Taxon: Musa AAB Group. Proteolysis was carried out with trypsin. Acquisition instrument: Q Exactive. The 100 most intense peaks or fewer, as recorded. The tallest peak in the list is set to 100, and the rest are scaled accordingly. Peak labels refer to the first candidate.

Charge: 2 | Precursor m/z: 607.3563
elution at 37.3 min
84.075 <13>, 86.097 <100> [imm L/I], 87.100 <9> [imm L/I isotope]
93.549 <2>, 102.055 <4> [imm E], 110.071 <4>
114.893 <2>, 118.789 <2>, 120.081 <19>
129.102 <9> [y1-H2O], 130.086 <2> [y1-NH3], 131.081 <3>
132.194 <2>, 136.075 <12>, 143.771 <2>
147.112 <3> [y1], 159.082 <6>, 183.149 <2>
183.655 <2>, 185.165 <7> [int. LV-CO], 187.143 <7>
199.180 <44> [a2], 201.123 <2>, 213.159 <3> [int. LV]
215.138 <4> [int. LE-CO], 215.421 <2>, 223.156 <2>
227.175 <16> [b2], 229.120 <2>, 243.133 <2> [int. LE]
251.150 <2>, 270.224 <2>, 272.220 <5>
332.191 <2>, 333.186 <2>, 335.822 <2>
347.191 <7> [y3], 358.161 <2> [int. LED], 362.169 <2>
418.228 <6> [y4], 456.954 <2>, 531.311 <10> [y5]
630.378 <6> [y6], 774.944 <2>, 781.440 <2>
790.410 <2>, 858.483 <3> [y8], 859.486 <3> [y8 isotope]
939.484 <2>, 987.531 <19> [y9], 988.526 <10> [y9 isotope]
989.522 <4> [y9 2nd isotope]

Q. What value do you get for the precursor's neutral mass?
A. 1212.698 Da [(m/z − 1.00728) × 2].

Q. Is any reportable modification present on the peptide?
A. Negative.

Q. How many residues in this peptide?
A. Residues: 11.

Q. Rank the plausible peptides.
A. {"LLEDLVLAAEK": "99%"}

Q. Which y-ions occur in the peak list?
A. y1, y3, y4, y5, y6, y8 and y9.

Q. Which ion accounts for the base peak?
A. At m/z 86.097: imm L/I, corresponding to the immonium ion of leucine or isoleucine.